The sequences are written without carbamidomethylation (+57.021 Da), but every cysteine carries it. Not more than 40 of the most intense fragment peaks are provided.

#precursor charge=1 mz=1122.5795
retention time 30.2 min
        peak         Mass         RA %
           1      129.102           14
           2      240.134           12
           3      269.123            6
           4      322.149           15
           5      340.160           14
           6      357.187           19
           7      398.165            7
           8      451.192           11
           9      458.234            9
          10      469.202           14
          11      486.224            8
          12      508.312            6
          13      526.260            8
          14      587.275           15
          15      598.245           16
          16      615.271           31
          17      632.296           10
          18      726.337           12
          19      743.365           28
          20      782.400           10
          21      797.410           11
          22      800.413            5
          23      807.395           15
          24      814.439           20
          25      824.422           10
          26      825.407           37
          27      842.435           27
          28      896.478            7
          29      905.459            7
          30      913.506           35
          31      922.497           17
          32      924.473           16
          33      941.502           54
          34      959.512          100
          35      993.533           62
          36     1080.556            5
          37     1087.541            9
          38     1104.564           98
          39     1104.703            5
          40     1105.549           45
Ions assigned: b3 = 357.187; a4 = 458.234; b4-NH3 = 469.202; b4 = 486.224; y4 = 508.312; a5 = 587.275; b5-NH3 = 598.245; b5 = 615.271; b6-NH3 = 726.337; b6 = 743.365; a7 = 814.439; b7-H2O = 824.422; b7-NH3 = 825.407; b7 = 842.435; a8 = 913.506; y7 = 922.497; b8-NH3 = 924.473; b8 = 941.502; y8 = 993.533; precursor-H2O = 1104.564; precursor-NH3 = 1105.549
Proposed sequence: EAREEKVVY (99%)
Modifications: none
Error: +0.5 ppm
Bond coverage: 8 of 8
Source protein: Coiled-coil domain-containing protein 71L (CCDC71L, Q8N9Z2)
Location: 34-42
Neutral mass: 1121.572 Da

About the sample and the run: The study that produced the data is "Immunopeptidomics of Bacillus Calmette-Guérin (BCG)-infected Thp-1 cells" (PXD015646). The sample: organism: Homo sapiens infected with Mycobacterium bovis BCG; strain: THP-1; material: macrophage-like cells (PMA-differentiated); treatment: infection with BCG-GFP; extract: HLA class I-bound peptides (W6/32 immunoprecipitation); fraction: pooled odd HPLC fractions. Note that the peptides were measured with no protease digestion. Spectra were acquired on Orbitrap Fusion Lumos.